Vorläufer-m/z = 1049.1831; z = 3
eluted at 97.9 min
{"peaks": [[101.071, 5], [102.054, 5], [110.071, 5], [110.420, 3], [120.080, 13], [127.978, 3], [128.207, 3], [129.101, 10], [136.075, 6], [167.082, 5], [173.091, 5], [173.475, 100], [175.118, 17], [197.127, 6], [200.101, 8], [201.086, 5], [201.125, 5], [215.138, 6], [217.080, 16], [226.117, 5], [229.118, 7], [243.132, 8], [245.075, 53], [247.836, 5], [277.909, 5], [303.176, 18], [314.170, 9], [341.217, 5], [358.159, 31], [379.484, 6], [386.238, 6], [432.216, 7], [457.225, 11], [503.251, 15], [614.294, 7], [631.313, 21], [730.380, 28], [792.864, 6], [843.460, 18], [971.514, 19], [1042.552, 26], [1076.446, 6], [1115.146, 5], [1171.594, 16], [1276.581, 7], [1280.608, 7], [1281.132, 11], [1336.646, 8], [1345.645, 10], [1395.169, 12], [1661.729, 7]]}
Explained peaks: 175.118 = y1, 303.176 = y2, 432.216 = y3, 503.251 = y4, 631.313 = y5, 730.380 = y6, 843.460 = y7, 971.514 = y8, 1042.552 = y9, 1171.594 = y10, 1280.608 = y22^2+, 245.075 = b2, 358.159 = b3, 457.225 = b4, 1661.729 = b14, 614.294 = y5-NH3, 1336.646 = y23-NH3^2+, 217.080 = a2, 173.091 = EA-CO internal, 200.101 = AQ internal, 201.086 = EA internal, 215.138 = EL-CO internal, 229.118 = VE internal, 243.132 = EL internal, 314.170 = LEA internal, 341.217 = QLV internal, 101.071 = Q immonium, 102.054 = E immonium, 120.080 = F immonium
Best hit: DELVEFQEGSRELEAELEAQLVQAEQR, 99%
PTMs: none | Calculated monoisotopic mass: 3144.5211 Da | Share of listed intensity explained: 64% | Backbone bonds with an ion: 15 of 26 | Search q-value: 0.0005 | Observed mass: 3144.527 Da | Order not shown by the fragments: D1-E2, F6-E14, A15-L17

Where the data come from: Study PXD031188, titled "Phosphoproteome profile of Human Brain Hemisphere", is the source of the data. Sample species: Homo sapiens. Sample details: material: brain, frontal cortex; hemisphere: right; extract: TiO2 phosphopeptide enrichment. Enzymatic digestion was performed using trypsin. Instrument: Orbitrap Fusion, HCD.